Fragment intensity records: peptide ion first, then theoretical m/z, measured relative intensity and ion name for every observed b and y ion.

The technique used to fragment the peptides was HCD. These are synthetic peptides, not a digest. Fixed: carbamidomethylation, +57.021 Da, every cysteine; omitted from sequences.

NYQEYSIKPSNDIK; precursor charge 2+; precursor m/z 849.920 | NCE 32
<pre>
147.113 ... 20 = y1;
260.197 ... 27 = y2;
278.114 ... 15 = b2;
375.224 ... 4 = y3;
406.172 ... 29 = b3;
535.215 ... 17 = b4;
576.299 ... 6 = y5;
673.352 ... 100 = y6;
698.278 ... 5 = b5;
711.367 ... 10 = y12 2+;
801.446 ... 30 = y7;
914.531 ... 10 = y8;
1001.563 ... 21 = y9;
1164.626 ... 32 = y10;
1293.668 ... 21 = y11;
1421.727 ... 7 = y12;
1439.644 ... 10 = b12
</pre>

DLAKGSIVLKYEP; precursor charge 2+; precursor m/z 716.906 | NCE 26
<pre>
116.071 ... 12 = y1;
229.118 ... 8 = b2;
245.113 ... 2 = y2;
300.155 ... 4 = b3;
408.177 ... 3 = y3;
428.250 ... 2 = b4;
485.272 ... 1 = b5;
513.321 ... 1 = b10 2+;
536.271 ... 7 = y4;
567.332 ... 5 = y10 2+;
572.304 ... 3 = b6;
594.853 ... 15 = b11 2+;
602.850 ... 7 = y11 2+;
649.356 ... 3 = y5;
659.374 ... 100 = b12 2+;
685.388 ... 4 = b7;
748.424 ... 3 = y6;
784.456 ... 9 = b8;
897.540 ... 18 = b9;
948.540 ... 1 = y8;
1005.562 ... 6 = y9;
1025.635 ... 8 = b10;
1133.656 ... 1 = y10;
1188.699 ... 6 = b11;
1317.741 ... 4 = b12
</pre>

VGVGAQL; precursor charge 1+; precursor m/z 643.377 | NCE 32
<pre>
157.097 ... 28 = b2;
260.160 ... 100 = y2;
313.187 ... 19 = b4;
331.198 ... 28 = y3;
384.224 ... 60 = b5;
388.219 ... 26 = y4;
487.287 ... 36 = y5;
512.283 ... 64 = b6;
544.309 ... 18 = y6
</pre>

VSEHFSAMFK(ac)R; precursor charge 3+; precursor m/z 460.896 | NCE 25
<pre>
175.119 ... 4 = y1;
187.108 ... 3 = b2;
246.650 ... 7 = y3 2+;
312.170 ... 9 = y4 2+;
344.158 ... 2 = b6 2+;
345.224 ... 12 = y2;
379.677 ... 2 = b7 2+;
453.209 ... 3 = b4;
492.293 ... 48 = y3;
533.269 ... 22 = y8 2+;
597.790 ... 9 = y9 2+;
600.278 ... 2 = b5;
623.333 ... 21 = y4;
641.306 ... 100 = y10 2+;
687.310 ... 4 = b6;
694.370 ... 9 = y5;
758.347 ... 20 = b7;
781.403 ... 15 = y6;
889.387 ... 5 = b8;
928.471 ... 12 = y7
</pre>

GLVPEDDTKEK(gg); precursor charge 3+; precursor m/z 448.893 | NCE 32
<pre>
171.113 ... 70 = b2;
261.156 ... 23 = y1;
270.181 ... 14 = b3;
390.198 ... 10 = y2;
518.293 ... 17 = y3;
538.249 ... 100 = y8 2+;
587.783 ... 4 = y9 2+;
619.341 ... 39 = y4;
734.368 ... 17 = y5;
849.395 ... 64 = y6;
978.437 ... 55 = y7;
1075.490 ... 3 = y8
</pre>